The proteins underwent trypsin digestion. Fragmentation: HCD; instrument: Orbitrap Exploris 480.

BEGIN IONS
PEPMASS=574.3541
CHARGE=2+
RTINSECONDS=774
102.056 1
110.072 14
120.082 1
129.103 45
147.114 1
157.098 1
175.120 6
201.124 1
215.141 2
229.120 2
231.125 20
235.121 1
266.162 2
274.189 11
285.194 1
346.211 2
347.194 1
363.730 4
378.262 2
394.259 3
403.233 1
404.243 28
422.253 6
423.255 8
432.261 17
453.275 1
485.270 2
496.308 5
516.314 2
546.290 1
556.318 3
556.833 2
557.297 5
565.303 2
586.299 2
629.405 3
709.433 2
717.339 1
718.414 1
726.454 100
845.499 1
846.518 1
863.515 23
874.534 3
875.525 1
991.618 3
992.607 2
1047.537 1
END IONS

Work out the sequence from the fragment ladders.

A precursor at m/z 574.3541 with charge 2+ means a neutral mass of 1146.694 Da.

y fragments, read from the C-terminus, starting with one water and one proton (19.018):
y1 175.120: +156.102 = R
y2 274.189: +99.069 = V
y3 403.233: +129.044 = E
y4 516.314: +113.081 = L/I
y5 629.405: +113.091 = L/I
y6 726.454: +97.049 = P
y7 863.515: +137.061 = H
y8 991.618: +128.103 = K
What is left from the last y ion to MH+: 156.08 = a gap, perhaps R, or G + V

Start at 1.007 (a proton) and follow the b series from the N-terminus:
b? 157.098: +156.091 = a gap, perhaps R, or G + V
b? 285.194: +128.096 = K
b? 422.253: +137.059 = H

Partial sequence: [gap 156.091]KHPLLEVR. L = Leu or Ile.

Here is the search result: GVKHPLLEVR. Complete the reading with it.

156.091 Da is GV, whose residues add up to 156.090.
Whole peptide: calculated 1146.687 Da, measured 1146.694.

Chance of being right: 99%
Explained peaks:
y6	726.454
a2	129.103
b4-H2O	404.243
y7	863.515
y7^2	432.261
Imm-H	110.072
y2	274.189
y7-H2O^2	423.255
y1	175.120
b4	422.253
y8^2	496.308
y6^2	363.730
y5	629.405
y8	991.618
a4	394.259
int KH	266.162
y4	516.314
y6-NH3	709.433
int EV	229.120
b3	285.194
b2	157.098
int HP	235.121
Imm-E	102.056
int PLLE	453.275
y3	403.233
int EV-CO	201.124
y7-H2O	845.499